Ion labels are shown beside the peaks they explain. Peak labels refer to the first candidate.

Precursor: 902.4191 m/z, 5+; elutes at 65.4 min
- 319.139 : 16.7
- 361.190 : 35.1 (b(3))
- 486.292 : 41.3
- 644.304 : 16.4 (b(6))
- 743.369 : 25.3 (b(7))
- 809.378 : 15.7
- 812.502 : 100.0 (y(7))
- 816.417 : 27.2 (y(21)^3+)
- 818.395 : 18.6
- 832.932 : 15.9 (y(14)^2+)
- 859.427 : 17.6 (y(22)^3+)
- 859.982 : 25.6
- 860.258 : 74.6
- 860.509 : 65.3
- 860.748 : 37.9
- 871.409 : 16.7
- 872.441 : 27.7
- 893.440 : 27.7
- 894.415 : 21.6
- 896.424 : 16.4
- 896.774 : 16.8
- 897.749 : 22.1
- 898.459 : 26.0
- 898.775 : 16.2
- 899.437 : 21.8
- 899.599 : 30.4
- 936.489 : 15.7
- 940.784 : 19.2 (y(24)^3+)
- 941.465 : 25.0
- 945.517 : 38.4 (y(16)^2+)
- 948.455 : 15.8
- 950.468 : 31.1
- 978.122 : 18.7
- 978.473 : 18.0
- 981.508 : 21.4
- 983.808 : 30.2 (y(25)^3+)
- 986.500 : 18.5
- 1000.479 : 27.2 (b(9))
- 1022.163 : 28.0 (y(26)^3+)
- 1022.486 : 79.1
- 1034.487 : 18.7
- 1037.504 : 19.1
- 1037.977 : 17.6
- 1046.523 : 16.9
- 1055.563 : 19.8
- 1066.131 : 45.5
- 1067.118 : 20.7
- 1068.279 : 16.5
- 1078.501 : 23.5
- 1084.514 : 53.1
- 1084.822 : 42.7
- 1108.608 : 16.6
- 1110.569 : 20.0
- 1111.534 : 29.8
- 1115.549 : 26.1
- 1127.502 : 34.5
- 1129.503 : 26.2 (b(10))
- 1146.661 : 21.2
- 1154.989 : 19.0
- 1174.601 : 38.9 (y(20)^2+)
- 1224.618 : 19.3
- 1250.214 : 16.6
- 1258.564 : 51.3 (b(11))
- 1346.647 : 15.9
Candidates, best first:
- TKMPGEVQEEEWDEEDEVEEEAPKPDHFIQDPAVLREK, probability 90%
Modified residues: none; Calculated mass: 4507.0649 Da; Intensity explained: 28%; Bond coverage: 15 of 37; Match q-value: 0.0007; From protein: Activating signal cointegrator 1 complex subunit 2 (Ascc2, Q91WR3); Position in protein: 643-680; Taxon: Mus musculus; Neutral mass: 4507.059 Da; Residues the ladder does not order: T1-M3, P4-E6, Q8-E9, E15-D16, E19-A22, P23-K24, P25-D31, P32-K38

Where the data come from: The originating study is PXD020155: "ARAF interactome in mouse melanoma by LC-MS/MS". Source organism: Mus musculus. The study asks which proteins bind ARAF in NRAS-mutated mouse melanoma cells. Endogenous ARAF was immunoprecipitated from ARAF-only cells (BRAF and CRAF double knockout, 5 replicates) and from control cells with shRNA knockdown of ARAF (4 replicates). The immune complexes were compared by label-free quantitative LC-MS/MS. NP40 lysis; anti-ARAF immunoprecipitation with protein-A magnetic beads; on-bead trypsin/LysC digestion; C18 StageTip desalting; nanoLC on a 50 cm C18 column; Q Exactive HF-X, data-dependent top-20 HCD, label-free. The sample: strain: NRAS-mutated mouse melanoma cells; material: cultured melanoma cells; medium: HAM F-12 with 10% fetal bovine serum; extract: anti-ARAF immunoprecipitation, on-bead tryptic digest. The digestion used trypsin. Instrument used: Q Exactive HF-X. Fragmentation used: HCD.